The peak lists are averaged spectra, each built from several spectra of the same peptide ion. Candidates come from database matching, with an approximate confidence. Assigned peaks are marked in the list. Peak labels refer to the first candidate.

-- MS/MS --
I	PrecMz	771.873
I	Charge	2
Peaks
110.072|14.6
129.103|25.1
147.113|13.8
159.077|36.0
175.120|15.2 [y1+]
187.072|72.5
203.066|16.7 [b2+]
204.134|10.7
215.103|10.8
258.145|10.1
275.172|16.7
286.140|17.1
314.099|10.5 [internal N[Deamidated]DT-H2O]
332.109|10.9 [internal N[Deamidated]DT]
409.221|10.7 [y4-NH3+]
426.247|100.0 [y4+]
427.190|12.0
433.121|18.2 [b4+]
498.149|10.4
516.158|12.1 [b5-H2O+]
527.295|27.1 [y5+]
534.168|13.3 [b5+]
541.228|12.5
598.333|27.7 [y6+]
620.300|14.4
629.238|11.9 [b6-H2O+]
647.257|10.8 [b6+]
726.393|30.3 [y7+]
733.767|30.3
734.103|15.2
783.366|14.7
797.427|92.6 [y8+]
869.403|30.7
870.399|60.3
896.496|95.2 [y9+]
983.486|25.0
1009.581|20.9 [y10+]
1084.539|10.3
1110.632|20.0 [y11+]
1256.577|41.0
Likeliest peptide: SDN[Deamidated]DTIVAQATPPGR (prob. 0.99)
Modifications: deamidation on N3
Formula: C63H103N19O26
Share of listed intensity explained: 52%
Organism: Escherichia coli
Residues the ladder does not order: S1-D2, N3-D4, P12-G14

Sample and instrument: Species sampled: Escherichia coli. The data were collected using HCD fragmentation.